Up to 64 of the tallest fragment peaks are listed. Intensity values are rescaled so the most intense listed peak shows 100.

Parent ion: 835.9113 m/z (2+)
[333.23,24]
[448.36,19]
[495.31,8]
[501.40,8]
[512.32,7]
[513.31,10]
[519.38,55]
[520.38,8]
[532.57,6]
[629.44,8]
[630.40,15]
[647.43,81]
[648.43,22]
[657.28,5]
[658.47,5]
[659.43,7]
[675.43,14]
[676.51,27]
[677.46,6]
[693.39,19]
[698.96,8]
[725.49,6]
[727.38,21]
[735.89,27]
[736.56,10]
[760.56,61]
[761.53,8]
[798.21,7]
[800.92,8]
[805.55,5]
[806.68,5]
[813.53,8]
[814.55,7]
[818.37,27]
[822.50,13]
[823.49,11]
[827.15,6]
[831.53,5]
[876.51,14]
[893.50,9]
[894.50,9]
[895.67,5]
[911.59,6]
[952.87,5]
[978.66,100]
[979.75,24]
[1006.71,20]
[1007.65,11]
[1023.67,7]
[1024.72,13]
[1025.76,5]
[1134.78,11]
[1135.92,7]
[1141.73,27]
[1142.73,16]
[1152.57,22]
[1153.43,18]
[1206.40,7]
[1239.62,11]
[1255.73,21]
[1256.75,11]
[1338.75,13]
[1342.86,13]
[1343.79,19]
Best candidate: SLGASNYFALQADTGR
Estimated probability: 99%
Alternatives: none found
Modifications: none
Elemental formula: C72H111N21O25
Calculated monoisotopic mass: 1669.8060 Da
Share of listed intensity explained: 75%
Bonds covered: 11 of 15
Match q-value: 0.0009
Order not shown by the fragments: S1-L2, G3-A4, T14-R16
Annotated peaks:
333.23,y3
448.36,y4
501.40,y5-H2O
512.32,b6-H2O
513.31,b6-NH3
519.38,y5
520.38,y5 isotope
629.44,y6-H2O
630.40,y6-NH3
647.43,y6
648.43,y6 isotope
675.43,b7-H2O
676.51,b7-NH3
677.46,b7-NH3 isotope
693.39,b7
735.89,y14^2
760.56,y7
761.53,y7 isotope
813.53,y8-H2O
822.50,b8-H2O
827.15,prec-H2O^2
831.53,y8
893.50,b9-H2O
911.59,b9
978.66,y9
979.75,y9 isotope
1006.71,b10-H2O
1024.72,b10
1025.76,b10 isotope
1141.73,y10
1142.73,y10 isotope
1152.57,b11
1153.43,b11 isotope
1255.73,y11
1256.75,y11 isotope
1338.75,b13
1342.86,y12

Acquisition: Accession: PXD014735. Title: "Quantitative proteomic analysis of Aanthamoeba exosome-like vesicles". organism=Acanthamoeba castellanii. The study characterises extracellular vesicles released by the free-living amoeba Acanthamoeba castellanii and tests their effects on host cells. Vesicles purified from culture supernatant were profiled by label-free LC-MS/MS proteomics in a single run. The protease here was trypsin. How were the spectra acquired? On LTQ Orbitrap, using CID. The fragment scans are low resolution (about ±0.5 m/z).